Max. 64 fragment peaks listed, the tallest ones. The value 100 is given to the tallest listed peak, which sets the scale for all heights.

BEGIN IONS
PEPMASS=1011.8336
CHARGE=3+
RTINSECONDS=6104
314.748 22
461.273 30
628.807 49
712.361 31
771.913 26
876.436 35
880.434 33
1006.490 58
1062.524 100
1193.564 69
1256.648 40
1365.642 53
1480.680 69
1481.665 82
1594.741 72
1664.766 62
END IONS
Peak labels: 461.273 (y4); 628.807 (b11^2+); 712.361 (b13-NH3^2+); 876.436 (y8); 880.434 (y16-H2O^2+); 1062.524 (y9); 1193.564 (y10); 1365.642 (y12); 1480.680 (y13); 1664.766 (y15)
Peptide call: ELNDKGIQTEQLALDTAMWDTAQAKDK - very likely, 90%
PTMs: none
Share of listed intensity explained: 64%
Bond coverage: 8 of 26
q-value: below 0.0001
Measured neutral mass: 3032.479 Da
Order not fixed by the main ion series: E1-Q11, A13-L14, T16-A17, D20-Q23, A24-K27

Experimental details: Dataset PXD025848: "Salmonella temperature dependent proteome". Sample: Salmonella enterica subsp. enterica serovar Typhimurium str. 14028S. Late-log cells lysed in 9.3 M urea; DTT reduction, iodoacetamide alkylation, LysC/trypsin digestion; nano-LC on PepMap C18 (50 cm, 180 min gradient) with Q Exactive Plus, data-dependent MS/MS, label-free quantification. Conditions of this sample: strain: 14028s (NCTC 12023); genotype: wild type; material: whole cell lysate; treatment: growth temperature 20 °C; medium: LB medium. The protease here was trypsin.